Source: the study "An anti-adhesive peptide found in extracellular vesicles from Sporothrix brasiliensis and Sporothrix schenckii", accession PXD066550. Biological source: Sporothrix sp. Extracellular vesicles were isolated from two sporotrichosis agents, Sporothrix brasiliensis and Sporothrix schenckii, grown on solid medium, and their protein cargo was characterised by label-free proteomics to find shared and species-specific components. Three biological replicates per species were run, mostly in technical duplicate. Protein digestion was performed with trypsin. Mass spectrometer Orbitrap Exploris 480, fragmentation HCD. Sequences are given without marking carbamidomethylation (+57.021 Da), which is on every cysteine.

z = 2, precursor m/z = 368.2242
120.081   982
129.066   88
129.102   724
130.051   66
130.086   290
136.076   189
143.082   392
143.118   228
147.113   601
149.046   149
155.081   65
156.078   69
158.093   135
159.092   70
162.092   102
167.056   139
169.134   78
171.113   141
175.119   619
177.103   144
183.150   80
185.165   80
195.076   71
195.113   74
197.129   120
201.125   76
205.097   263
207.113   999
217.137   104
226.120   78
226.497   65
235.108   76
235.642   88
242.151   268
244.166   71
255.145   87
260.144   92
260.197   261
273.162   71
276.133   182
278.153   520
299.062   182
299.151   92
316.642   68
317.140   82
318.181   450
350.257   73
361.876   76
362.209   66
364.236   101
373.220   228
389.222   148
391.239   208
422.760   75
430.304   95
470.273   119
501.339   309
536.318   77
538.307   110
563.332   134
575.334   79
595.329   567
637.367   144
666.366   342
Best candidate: SFAAVIK
Posterior probability: 0.85
Alternative assignments: none of these (prob. 0.15)
Modifications: none
Calculated monoisotopic mass: 734.4327 Da
Error: +1.6 ppm
Share of listed intensity explained: 41%
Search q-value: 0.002
Ions assigned:
ion	m/z
imm(F)	120.08
y1-H2O	129.10
y1-NH3	130.09
y1	147.11
a2	207.11
b2	235.11
AAV internal	242.15
y2	260.20
a3	278.15
FAAV internal	389.22
y4	430.30
y5	501.34
Apparently also in the isolation window: AAGFLMK/2 at m/z 369.20, with b2 143.08, y3 391.24, y4 538.31, y5 595.33, y6 666.37